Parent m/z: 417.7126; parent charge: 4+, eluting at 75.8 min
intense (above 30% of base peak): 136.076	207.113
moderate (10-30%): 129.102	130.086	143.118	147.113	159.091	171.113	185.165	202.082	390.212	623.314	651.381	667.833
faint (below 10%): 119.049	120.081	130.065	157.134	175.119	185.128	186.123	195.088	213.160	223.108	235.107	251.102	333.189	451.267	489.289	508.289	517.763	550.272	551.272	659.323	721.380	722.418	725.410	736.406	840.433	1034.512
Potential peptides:
* VAYSNVGHDHVVGWK | 99%
Elemental formula: C76H110N22O21
Mass error: -0.2 ppm
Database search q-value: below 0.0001
Measured neutral mass: 1666.821 Da
Annotated peaks:
  129.102 y1-H2O
  130.086 y1-NH3
  136.076 imm. Y
  143.118 a2
  147.113 y1
  159.091 imm. W
  171.113 b2
  195.088 internal GH
  202.082 internal SN
  207.113 internal AY-CO
  223.108 internal YS-CO
  235.107 internal AY
  251.102 internal YS
  333.189 y2
  390.212 y3
  489.289 y4
  517.763 y9++
  659.323 b13-H2O++
  667.833 y12++
  725.410 y6
  840.433 y7
  1034.512 y9

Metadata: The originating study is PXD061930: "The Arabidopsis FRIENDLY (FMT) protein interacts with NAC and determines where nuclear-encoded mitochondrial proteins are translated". organism=Arabidopsis thaliana. Recorded for this sample: material: seedlings; time: 8 days growth, 6 h biotin labelling; medium: liquid medium; extract: streptavidin-purified biotinylated proteins, on-bead trypsin digest. Cleavage enzyme: trypsin. Data acquired on Q Exactive Plus.